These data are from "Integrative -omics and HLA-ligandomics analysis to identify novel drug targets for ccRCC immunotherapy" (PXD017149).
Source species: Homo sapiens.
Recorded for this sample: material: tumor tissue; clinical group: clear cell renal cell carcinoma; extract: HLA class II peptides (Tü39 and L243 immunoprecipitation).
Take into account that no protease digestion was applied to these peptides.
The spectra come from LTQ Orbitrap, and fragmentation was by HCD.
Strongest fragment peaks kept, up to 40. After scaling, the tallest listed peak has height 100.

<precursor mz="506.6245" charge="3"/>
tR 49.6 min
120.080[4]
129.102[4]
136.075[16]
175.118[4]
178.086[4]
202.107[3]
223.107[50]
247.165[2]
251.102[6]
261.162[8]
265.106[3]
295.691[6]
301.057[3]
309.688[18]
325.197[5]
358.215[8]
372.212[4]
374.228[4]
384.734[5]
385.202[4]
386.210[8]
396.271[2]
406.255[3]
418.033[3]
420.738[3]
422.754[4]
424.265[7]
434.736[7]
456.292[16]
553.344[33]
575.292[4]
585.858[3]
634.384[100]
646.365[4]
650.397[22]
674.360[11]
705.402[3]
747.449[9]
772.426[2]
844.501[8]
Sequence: SYPARVPPPPPIAR (0.99)
Modified residues: none
Molecular formula: C71H112N20O17
Theoretical neutral mass: 1516.8514 Da
Precursor error: +0.2 ppm
Matched intensity: 78%
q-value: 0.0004
Protein: Heterogeneous nuclear ribonucleoproteins C1/C2 (HNRNPC, P07910)
Taxon: Homo sapiens
Residues the ladder does not order: S1-Y2, A4-R5, P11-A13
Assignments:
- immonium Y, 136.075
- y1, 175.118
- a2, 223.107
- b2, 251.102
- internal PAR, 325.197
- y7++, 374.228
- b7++, 386.210
- y8++, 422.754
- internal PARV, 424.265
- b8++, 434.736
- y4, 456.292
- y5, 553.344
- b5, 575.292
- y11++, 585.858
- y12++, 634.384
- a6, 646.365
- y6, 650.397
- b6, 674.360
- y7, 747.449
- y8, 844.501